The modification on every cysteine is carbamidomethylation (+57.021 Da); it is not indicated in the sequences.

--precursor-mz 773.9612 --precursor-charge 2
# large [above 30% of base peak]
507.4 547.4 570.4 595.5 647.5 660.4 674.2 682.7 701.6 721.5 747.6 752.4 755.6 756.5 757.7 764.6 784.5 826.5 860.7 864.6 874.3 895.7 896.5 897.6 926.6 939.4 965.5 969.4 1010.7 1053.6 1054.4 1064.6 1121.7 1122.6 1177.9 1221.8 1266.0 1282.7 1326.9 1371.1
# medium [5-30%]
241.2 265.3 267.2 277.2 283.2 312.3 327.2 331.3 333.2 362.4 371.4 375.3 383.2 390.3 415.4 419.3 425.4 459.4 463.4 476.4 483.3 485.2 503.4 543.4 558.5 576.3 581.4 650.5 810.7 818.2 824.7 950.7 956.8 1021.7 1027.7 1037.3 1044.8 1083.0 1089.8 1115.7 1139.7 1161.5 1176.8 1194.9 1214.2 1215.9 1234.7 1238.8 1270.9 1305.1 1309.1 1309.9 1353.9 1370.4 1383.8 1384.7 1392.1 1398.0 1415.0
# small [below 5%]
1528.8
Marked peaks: nothing assigned
Rank 1: unassigned
Precursor neutral mass: 1545.908 Da

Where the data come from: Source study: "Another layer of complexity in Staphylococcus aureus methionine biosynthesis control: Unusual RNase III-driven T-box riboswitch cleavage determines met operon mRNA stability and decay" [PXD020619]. This sample is of Staphylococcus aureus subsp. aureus str. Newman origin. Sample conditions: strain: Newman; material: cells; medium: chemically defined medium without methionine; treatment: methionine addition after methionine deprivation; dose: 10 mM methionine. The peptides come from proteins digested with trypsin. Fragments were measured at unit resolution, so match them within 0.5 m/z.